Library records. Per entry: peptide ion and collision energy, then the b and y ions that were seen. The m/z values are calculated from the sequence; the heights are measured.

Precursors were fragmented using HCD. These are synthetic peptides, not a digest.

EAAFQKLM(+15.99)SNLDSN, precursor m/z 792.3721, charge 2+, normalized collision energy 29
133.061: 91.0 "y1"
201.087: 64.0 "b2"
220.093: 100.0 "y2"
272.124: 64.0 "b3"
335.120: 39.0 "y3"
419.193: 21.0 "b4"
448.204: 20.0 "y4"
547.251: 16.0 "b5"
625.316: 12.0 "b11++"
675.346: 14.0 "b6"
788.430: 42.0 "b7"
935.466: 33.0 "b8"
1022.498: 8.0 "b9"
1037.493: 30.0 "y9"
1136.541: 16.0 "b10"
1165.552: 12.0 "y10"
1249.625: 20.0 "b11"
1364.651: 23.0 "b12"

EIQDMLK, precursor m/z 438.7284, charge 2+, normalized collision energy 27
147.113: 40.4 "y1"
243.134: 6.1 "b2"
260.197: 33.3 "y2"
317.665: 17.2 "y5++"
374.207: 5.1 "y6++"
391.237: 26.3 "y3"
506.264: 93.9 "y4"
634.323: 100.0 "y5"
747.407: 5.1 "y6"

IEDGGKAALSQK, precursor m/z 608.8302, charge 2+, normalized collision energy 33
147.113: 27.9 "y1"
243.134: 53.2 "b2"
275.171: 8.9 "y2"
358.161: 16.5 "b3"
362.203: 30.4 "y3"
373.232: 1.3 "y7++"
401.743: 1.3 "y8++"
430.253: 35.4 "y9++"
472.204: 1.3 "b5"
475.287: 13.9 "y4"
487.767: 86.1 "y10++"
546.325: 22.8 "y5"
552.288: 89.9 "y11++"
617.362: 44.3 "y6"
671.336: 7.6 "b7"
742.373: 15.2 "b8"
745.457: 8.9 "y7"
802.478: 11.4 "y8"
855.457: 13.9 "b9"
859.500: 38.0 "y9"
942.489: 11.4 "b10"
974.527: 100.0 "y10"
1070.548: 8.9 "b11"
1103.569: 26.6 "y11"

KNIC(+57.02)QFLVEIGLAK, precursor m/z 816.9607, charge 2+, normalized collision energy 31
147.113: 21.0 "y1"
218.150: 24.0 "y2"
331.234: 10.0 "y3"
356.229: 31.0 "b3"
388.255: 39.0 "y4"
501.340: 27.0 "y5"
516.260: 16.0 "b4"
630.382: 34.0 "y6"
644.318: 10.0 "b5"
729.451: 32.0 "y7"
791.387: 9.0 "b6"
842.535: 35.0 "y8"
904.471: 14.0 "b7"
989.603: 30.0 "y9"
1003.539: 16.0 "b8"
1117.662: 22.0 "y10"
1132.582: 14.0 "b9"
1277.692: 100.0 "y11"
1302.688: 10.0 "b11"

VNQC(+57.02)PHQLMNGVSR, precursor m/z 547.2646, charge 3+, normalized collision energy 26
175.119: 2.0 "y1"
214.119: 22.0 "b2"
262.151: 2.0 "y2"
342.177: 8.0 "b3"
418.241: 10.0 "y4"
502.208: 2.0 "b4"
521.267: 29.0 "y9++"
532.284: 22.0 "y5"
569.793: 42.0 "y10++"
649.808: 27.0 "y11++"
663.324: 13.0 "y6"
713.838: 47.0 "y12++"
770.859: 100.0 "y13++"
904.467: 11.0 "y8"
1138.579: 11.0 "y10"